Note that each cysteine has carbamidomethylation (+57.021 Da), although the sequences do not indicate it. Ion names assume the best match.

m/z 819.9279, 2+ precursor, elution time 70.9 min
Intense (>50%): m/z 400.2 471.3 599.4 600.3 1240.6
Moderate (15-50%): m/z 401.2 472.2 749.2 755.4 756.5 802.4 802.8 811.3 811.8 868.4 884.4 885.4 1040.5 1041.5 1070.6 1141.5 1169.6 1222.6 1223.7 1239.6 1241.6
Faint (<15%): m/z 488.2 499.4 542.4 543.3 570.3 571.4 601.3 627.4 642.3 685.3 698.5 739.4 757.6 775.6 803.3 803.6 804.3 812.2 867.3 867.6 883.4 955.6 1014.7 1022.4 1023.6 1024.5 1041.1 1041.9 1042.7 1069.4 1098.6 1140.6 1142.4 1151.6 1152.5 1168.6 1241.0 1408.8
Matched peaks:
  400.2 y4
  471.3 y5 +A
  599.4 y7 +GA
  698.5 y8 +V
  755.4 y9 +G
  883.4 y10 +Q
  1140.6 y13 +ADA
  627.4 y14++ +L
  499.4 b5
  570.3 b6 +A
  685.3 b7 +D
  884.4 b9 +AQ
  1040.5 b11 +GV
  1168.6 b13 +GA
  1239.6 b14 +A
  739.4 b8-NH3
  1022.4 b11-H2O
  1151.6 b13-NH3
  1222.6 b14-NH3
  542.4 y6 or a6
  811.3 prec-H2O++
  472.2 y5 M+1
  885.4 b9 M+1
Candidates, best first:
* SLANLADAQGVGAAPAGR (99%)
Modifications: none | Elemental formula: C68H115N23O24 | Backbone bonds with an ion: 10 of 17 | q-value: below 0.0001 | From protein: Eukaryotic translation initiation factor 2A (AB1Y20_017683, A0AB34JLY2) | Residues: 457-474

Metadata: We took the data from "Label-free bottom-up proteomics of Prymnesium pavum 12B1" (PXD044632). Material from Prymnesium parvum was analysed. Recorded for this sample: strain: 12B1; material: lyophilized cell pellet; extract: tryptic peptides (urea/SDS lysate). For digestion, trypsin was used. MS2 spectra: CID, acquired on Orbitrap Fusion. Fragment tolerance: 0.5 m/z.